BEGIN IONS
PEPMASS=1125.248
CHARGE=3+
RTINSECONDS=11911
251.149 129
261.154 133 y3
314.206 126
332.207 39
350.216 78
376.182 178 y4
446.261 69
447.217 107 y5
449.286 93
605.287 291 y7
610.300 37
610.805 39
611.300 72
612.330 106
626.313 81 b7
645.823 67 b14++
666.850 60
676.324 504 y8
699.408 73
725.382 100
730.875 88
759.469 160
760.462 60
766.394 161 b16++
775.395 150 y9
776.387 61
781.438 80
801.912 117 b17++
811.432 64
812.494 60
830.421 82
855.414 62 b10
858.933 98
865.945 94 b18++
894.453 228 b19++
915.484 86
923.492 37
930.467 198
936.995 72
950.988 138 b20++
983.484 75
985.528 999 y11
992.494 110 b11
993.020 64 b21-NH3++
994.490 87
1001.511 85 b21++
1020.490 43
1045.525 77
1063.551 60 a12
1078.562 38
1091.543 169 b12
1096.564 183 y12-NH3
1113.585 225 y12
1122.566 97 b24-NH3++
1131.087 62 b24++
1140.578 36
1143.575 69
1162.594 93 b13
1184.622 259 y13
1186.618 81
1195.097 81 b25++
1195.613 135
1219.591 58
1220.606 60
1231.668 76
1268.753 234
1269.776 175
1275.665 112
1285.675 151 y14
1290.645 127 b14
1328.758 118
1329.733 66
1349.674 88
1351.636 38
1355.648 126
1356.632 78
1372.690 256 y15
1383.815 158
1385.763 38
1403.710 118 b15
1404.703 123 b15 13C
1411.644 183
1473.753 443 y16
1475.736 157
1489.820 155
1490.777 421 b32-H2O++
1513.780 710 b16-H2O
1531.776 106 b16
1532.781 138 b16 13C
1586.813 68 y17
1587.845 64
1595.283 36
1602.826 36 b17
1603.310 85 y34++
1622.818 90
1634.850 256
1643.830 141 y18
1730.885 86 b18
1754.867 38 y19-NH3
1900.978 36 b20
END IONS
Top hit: APPSSSVTGAHVAQIQAQGITSTAQPLVAGTAN[Deamidated]GGK (99%)
Monoisotopic mass: 3372.7274 Da
Matched intensity: 60%
From protein: Chromodomain-helicase-DNA-binding protein 8 (CHD8, Q9HCK8)
Order not shown by the fragments: A1-P2, P3-V7, T8-A10, P26-L27, G30-T31, G34-K36

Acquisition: Sample source (organism): Homo sapiens. Recorded for this sample: strain: K562; treatment: none (nuclear proteome); extract: nuclear extract, FASP digest; method: label-free, SAX fractionation; fraction: SAX pH 11. The sample was digested using trypsin. Fragmentation by HCD.